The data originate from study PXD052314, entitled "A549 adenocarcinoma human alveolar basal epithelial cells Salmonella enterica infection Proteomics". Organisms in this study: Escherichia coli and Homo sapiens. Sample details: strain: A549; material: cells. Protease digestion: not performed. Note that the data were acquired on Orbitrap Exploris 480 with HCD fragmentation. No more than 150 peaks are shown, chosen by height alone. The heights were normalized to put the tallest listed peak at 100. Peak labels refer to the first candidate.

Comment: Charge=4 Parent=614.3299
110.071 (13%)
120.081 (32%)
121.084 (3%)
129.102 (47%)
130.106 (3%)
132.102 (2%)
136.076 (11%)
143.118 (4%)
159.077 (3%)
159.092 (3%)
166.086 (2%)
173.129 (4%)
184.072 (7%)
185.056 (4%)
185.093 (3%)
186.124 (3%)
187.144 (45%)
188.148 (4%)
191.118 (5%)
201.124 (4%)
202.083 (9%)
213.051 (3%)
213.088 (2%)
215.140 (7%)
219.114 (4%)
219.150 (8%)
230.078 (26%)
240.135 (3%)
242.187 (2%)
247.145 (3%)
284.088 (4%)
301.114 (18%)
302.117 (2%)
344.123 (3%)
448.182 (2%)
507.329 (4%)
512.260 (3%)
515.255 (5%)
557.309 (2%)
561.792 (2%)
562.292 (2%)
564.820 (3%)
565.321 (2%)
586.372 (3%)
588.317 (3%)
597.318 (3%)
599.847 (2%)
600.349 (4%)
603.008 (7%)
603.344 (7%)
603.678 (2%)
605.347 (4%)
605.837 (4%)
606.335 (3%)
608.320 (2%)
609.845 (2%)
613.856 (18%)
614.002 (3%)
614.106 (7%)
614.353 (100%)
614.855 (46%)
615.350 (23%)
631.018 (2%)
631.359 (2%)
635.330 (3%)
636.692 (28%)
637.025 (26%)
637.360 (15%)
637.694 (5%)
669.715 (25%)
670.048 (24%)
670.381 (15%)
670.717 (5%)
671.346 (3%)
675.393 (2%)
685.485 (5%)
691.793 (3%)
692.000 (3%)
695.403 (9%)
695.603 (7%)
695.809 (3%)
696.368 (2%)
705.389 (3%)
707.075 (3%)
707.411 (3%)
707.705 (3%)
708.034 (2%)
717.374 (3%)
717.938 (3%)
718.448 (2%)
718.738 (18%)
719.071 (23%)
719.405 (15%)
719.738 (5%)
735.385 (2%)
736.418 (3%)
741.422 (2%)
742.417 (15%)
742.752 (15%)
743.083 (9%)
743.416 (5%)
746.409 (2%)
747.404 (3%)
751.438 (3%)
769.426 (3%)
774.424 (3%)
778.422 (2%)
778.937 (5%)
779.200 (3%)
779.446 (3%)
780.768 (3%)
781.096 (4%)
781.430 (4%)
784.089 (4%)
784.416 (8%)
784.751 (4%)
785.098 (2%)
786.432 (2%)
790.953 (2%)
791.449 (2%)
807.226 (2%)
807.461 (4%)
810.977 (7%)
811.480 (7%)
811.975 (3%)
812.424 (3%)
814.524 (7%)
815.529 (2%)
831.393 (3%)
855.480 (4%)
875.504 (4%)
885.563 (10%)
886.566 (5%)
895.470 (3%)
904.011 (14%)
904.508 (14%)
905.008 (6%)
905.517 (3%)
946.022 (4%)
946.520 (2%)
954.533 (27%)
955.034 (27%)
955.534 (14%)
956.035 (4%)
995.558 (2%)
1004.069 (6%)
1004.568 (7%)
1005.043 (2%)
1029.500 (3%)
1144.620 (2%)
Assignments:
132.10  y1
814.52  y7
885.56  y8
507.33  y9^2+
717.94  y13^2+
810.98  y14^2+
875.50  y15^2+
904.01  y16^2+
603.01  y16^3+
954.53  y17^2+
636.69  y17^3+
1004.07  y18^2+
669.72  y18^3+
718.74  y19^3+
742.42  y20^3+
780.77  y21^3+
230.08  b2
301.11  b3
448.18  b4
946.02  y17-NH3^2+
995.56  y18-NH3^2+
213.05  b2-NH3
284.09  b3-NH3
202.08  a2
159.08  int(TG)
173.13  int(VT-CO)
186.12  int(GK)
191.12  int(AF-CO)
201.12  int(VT)
219.11  int(AF)
219.15  int(FV-CO)
247.15  int(FV)
110.07  imm H
120.08  imm F
159.09  imm W
121.08  imm F M+1
302.12  b3 M+1
603.34  y16^3+ M+1
603.68  y16^3+ M+2
637.03  y17^3+ M+1
637.36  y17^3+ M+2
637.69  y17^3+ M+3
670.05  y18^3+ M+1
670.38  y18^3+ M+2
670.72  y18^3+ M+3
719.07  y19^3+ M+1
719.41  y19^3+ M+2
719.74  y19^3+ M+3
742.75  y20^3+ M+1
743.08  y20^3+ M+2
743.42  y20^3+ M+3
781.10  y21^3+ M+1
781.43  y21^3+ M+2
811.48  y14^2+ M+1
811.98  y14^2+ M+2
815.53  y7 M+1
886.57  y8 M+1
904.51  y16^2+ M+1
905.01  y16^2+ M+2
905.52  y16^2+ M+3
946.52  y17-NH3^2+ M+1
955.03  y17^2+ M+1
955.53  y17^2+ M+2
956.04  y17^2+ M+3
1004.57  y18^2+ M+1
Putative peptide: NDAFVTGEWGRAHKAEGKVRLL
Posterior probability: 99%
Modified residues: none
Elemental formula: C109H172N34O31
Calculated mass: 2453.2928 Da
Bond coverage: 13 of 21
Protein match: Peroxiredoxin-5, mitochondrial (PRDX5, P30044)
Location: 129-150
Observed mass: 2453.290 Da